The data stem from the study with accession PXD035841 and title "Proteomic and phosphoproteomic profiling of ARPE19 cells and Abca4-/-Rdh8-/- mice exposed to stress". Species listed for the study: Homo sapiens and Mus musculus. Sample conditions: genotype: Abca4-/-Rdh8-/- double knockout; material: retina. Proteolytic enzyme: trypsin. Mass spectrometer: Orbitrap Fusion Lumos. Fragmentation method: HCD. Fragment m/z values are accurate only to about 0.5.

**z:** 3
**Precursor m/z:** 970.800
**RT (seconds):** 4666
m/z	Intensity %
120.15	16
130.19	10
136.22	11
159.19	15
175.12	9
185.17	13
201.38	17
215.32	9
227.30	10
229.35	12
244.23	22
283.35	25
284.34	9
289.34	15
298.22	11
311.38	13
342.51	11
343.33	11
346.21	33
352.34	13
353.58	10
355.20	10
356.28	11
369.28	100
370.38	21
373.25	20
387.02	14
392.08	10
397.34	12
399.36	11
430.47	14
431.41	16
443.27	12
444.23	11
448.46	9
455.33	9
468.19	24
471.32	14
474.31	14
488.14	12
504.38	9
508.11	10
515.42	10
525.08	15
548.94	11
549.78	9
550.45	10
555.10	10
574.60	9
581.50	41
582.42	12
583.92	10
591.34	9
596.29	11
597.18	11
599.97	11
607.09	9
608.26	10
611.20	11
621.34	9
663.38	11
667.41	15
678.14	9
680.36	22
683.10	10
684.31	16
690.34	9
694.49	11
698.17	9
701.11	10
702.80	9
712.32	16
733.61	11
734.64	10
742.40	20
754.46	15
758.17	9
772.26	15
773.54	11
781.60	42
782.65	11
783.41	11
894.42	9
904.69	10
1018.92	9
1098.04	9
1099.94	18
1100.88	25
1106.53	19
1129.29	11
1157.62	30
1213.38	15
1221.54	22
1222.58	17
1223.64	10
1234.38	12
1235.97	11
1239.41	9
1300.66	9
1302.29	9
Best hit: YFC[+57.0215]QLYTDPPQESYTTITVLVPPR and a sodium ion in place of a proton (+21.982 Da), position not fixed by the fragments
Confidence in the match: 90%
Observed mass: 2909.378 Da
Peaks accounted for: 369.28: y(3) | 781.60: y(7) | 581.50: y(5) | 468.19: y(4) | 680.36: y(6) | 370.38: y(3) M+1 | 120.15: imm F | 712.32: b(5) | 471.32: b(3) | 582.42: y(5) M+1 | 443.27: a(3) | 782.65: y(7) M+1 | 894.42: y(8) | 1300.66: y(22)^2 | 175.12: y(1)